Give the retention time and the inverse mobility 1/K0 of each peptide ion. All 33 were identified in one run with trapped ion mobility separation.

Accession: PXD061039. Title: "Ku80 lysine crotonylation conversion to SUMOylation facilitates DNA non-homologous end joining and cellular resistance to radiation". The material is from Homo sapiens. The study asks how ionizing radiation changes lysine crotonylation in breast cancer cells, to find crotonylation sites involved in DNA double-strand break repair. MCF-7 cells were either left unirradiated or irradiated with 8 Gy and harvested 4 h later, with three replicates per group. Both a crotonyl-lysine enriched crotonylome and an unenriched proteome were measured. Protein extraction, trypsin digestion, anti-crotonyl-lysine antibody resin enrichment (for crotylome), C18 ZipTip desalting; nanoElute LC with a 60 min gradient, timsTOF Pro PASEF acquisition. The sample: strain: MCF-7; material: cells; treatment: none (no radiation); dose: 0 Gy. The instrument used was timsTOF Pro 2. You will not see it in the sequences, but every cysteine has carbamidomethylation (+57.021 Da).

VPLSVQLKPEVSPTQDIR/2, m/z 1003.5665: 42.4 min, 1/K0 1.229
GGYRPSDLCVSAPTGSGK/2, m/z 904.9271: 19.5 min, 1/K0 1.114
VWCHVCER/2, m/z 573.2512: 6.2 min, 1/K0 0.907
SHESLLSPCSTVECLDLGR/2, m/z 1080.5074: 49.7 min, 1/K0 1.222
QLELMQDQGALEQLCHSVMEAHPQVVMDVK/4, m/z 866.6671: 76.6 min, 1/K0 1.077
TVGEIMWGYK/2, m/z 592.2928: 40.7 min, 1/K0 0.888
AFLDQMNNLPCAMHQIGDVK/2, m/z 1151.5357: 61.6 min, 1/K0 1.287
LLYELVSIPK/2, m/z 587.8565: 59.0 min, 1/K0 0.932
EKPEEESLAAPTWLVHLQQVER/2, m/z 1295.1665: 57.6 min, 1/K0 1.343
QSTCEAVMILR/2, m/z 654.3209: 33.1 min, 1/K0 0.972
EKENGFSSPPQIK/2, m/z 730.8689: 12.7 min, 1/K0 0.982
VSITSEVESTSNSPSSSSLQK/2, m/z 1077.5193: 28.3 min, 1/K0 1.205
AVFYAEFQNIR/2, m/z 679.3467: 48.5 min, 1/K0 1.006
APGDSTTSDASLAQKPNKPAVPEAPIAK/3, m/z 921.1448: 24.1 min, 1/K0 1.048
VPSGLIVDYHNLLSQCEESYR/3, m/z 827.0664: 60.8 min, 1/K0 0.975
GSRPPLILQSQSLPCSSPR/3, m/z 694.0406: 33.7 min, 1/K0 0.897
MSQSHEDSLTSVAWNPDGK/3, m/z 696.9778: 30.1 min, 1/K0 0.882
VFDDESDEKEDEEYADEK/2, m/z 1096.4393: 16.4 min, 1/K0 1.198
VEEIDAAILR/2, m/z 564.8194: 38.5 min, 1/K0 0.903
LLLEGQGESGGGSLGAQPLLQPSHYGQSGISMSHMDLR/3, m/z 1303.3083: 61.1 min, 1/K0 1.175
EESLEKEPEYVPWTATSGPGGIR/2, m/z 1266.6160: 47.4 min, 1/K0 1.286
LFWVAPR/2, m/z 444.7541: 41.9 min, 1/K0 0.796
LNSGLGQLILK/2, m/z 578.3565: 47.1 min, 1/K0 0.924
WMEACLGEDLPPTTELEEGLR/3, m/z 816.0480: 74.0 min, 1/K0 0.973
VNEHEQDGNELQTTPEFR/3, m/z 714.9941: 19.3 min, 1/K0 0.871
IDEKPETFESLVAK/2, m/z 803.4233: 35.6 min, 1/K0 1.081
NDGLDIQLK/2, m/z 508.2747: 30.8 min, 1/K0 0.859
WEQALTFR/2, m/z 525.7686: 33.6 min, 1/K0 0.870
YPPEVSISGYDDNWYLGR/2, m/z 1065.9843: 64.4 min, 1/K0 1.208
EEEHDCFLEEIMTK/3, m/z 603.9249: 52.1 min, 1/K0 0.813
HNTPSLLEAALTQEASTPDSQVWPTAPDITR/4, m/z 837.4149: 74.5 min, 1/K0 0.964
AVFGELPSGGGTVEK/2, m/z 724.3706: 32.8 min, 1/K0 0.993
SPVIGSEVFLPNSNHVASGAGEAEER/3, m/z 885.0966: 42.0 min, 1/K0 0.990